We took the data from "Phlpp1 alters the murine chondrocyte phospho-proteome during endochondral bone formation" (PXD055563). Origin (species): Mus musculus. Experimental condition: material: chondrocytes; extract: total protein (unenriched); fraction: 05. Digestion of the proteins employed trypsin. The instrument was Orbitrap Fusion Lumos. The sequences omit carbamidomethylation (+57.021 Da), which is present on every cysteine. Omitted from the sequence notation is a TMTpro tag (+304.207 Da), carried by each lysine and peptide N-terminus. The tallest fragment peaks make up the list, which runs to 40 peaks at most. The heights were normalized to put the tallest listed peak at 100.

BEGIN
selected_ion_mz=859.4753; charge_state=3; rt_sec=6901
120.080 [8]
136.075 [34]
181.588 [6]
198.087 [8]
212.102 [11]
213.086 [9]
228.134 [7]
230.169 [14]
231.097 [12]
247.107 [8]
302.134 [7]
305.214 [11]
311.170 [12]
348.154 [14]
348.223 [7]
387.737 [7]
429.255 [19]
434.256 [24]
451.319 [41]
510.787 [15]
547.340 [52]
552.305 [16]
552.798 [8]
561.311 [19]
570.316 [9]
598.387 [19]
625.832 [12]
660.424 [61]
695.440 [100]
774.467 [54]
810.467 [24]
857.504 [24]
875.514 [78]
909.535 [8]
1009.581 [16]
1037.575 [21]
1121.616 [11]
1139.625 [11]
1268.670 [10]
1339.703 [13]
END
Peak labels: [(695.440, "y3"), (875.514, "b5"), (660.424, "b3"), (774.467, "b4"), (547.340, "b2"), (451.319, "y1"), (136.075, "imm. Y"), (434.256, "b1"), (810.467, "y4"), (857.504, "b5-H2O"), (561.311, "y7-NH3++"), (598.387, "y2"), (1339.703, "b9"), (231.097, "internal TE"), (305.214, "cleaved tag"), (1139.625, "b7"), (1121.616, "b7-H2O"), (1268.670, "b8"), (213.086, "internal DP"), (909.535, "y5"), (120.080, "imm. F"), (348.223, "y3++"), (302.134, "internal TEA"), (228.134, "internal IN")]
ID: EIINTYTEAVQTVDPFK
Estimated confidence: 99%
Formula: C105[13C]14H188N22[15N]4O36
Precursor error: +0.4 ppm
Intensity explained: 77%
Cleavages seen: 13 of 16
Residues whose order the peaks leave open: Y6-T7, V10-T12